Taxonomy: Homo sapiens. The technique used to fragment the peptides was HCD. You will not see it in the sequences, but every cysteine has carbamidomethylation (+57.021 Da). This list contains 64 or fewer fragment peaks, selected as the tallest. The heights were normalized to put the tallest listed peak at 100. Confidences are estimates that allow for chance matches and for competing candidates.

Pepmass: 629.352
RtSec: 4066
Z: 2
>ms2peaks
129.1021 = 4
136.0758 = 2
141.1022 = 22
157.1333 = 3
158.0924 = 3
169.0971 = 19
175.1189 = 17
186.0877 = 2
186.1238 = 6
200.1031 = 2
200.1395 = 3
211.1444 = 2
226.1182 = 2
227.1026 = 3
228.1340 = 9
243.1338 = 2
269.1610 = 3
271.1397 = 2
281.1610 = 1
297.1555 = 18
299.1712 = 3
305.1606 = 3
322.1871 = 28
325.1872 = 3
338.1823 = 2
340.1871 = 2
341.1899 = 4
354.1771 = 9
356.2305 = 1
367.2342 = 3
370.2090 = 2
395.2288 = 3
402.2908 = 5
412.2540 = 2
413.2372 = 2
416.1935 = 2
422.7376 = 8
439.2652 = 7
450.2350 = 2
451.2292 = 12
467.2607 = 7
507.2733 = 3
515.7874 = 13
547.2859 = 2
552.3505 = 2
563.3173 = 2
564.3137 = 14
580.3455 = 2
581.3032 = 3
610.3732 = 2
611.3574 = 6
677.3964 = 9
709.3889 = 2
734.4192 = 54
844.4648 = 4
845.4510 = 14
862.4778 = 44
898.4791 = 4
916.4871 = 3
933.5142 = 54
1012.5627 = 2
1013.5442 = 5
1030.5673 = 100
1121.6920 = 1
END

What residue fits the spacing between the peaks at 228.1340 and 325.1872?
The difference is 97.0532, which corresponds to proline (P), residue mass 97.0528.

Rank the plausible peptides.
[Carbamyl]-ALPAQGLIEFR - 0.99

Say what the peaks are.
141.10 [internal PA-CO], 158.09 [y(1)-NH3], 169.10 [internal PA], 175.12 [y(1)], 186.09 [internal QG], 200.10 [internal AQ], 200.14 [a(2)], 211.14 [internal LP], 228.13 [b(2)], 243.13 [internal IE], 297.16 [internal PAQ], 299.17 [internal QGL], 305.16 [y(2)-NH3], 322.19 [y(2)], 325.19 [b(3)], 354.18 [internal PAQG], 370.21 [internal AQGL], 412.25 [internal QGLI], 413.24 [internal GLIE], 422.74 [y(7)-H2O++], 451.23 [y(3)], 467.26 [y(8)++], 507.27 [y(9)-NH3++], 515.79 [y(9)++], 547.29 [y(4)-NH3], 564.31 [y(4)], 580.35 [internal PAQGLI], 581.30 [b(6)], 677.40 [y(5)], 734.42 [y(6)], 844.46 [y(7)-H2O], 845.45 [y(7)-NH3], 862.48 [y(7)], 916.49 [y(8)-NH3], 933.51 [y(8)], 1012.56 [y(9)-H2O], 1013.54 [y(9)-NH3], 1030.57 [y(9)]

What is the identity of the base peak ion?
Ion y(9) is the peak at m/z 1030.5673: the last 9 residues (PAQGLIEFR), charge 1+.